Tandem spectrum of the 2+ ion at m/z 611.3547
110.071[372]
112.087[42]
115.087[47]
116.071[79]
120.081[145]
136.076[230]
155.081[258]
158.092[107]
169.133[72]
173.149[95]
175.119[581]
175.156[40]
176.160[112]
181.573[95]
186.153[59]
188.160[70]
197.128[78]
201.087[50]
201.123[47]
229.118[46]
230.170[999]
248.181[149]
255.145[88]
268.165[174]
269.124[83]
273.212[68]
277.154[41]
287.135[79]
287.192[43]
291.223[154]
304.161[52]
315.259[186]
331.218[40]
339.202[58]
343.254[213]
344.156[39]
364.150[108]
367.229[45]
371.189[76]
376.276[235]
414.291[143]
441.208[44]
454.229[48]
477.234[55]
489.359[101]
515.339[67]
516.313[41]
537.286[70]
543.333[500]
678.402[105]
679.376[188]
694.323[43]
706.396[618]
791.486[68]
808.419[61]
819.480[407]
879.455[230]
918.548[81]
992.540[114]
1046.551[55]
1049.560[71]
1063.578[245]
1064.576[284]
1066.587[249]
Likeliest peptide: (+229.16)-LAEYLVER
Reliability: very strong
Not ruled out: none
PTMs: a TMT 6/10/11-plex tag on the N-terminus
Molecular formula: C53[13C]4H93N12[15N]O16
Backbone bonds with an ion: 7 of 7
Source protein: Neuron navigator 1 (Nav1, Q8CH77)
Position in protein: 1569-1576
Organism: Mus musculus
Observed mass: 1220.695 Da
Fragment matches: tag ion 230.170, b4+ 706.396, y1+ 175.119, b3+ 543.333, b5+ 819.480, y7+ 879.455, imm Y 136.076, b1+ 343.254, y5+ 679.376, a1+ 315.259, b2+ 414.291, int. AEY 364.150, y1-NH3+ 158.092, a4+ 678.402, b6+ 918.548, y2-NH3+ 287.135, a5+ 791.486, a3+ 515.339, y6+ 808.419, int. AEYL 477.234, y2+ 304.161, int. AE 201.087, int. VE-CO 201.123, int. VE 229.118, imm R-NH3 112.087, int. YL 277.154, y4+ 516.313

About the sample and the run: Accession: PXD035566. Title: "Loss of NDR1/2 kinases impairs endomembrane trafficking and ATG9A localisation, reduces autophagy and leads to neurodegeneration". Taxon: Mus musculus. Conditions of this sample: strain: C57BL/6J background; material: hippocampus; time: postnatal day 20; extract: total proteome (phospho-enrichment flow-through), high-pH reversed-phase fraction; tmt mix: 5 control and 5 Ndr1/2 double knockout hippocampi; fraction: high-pH fraction 4. Protease: trypsin. The peptide ions were fragmented by HCD; the mass spectrometer was Orbitrap Eclipse.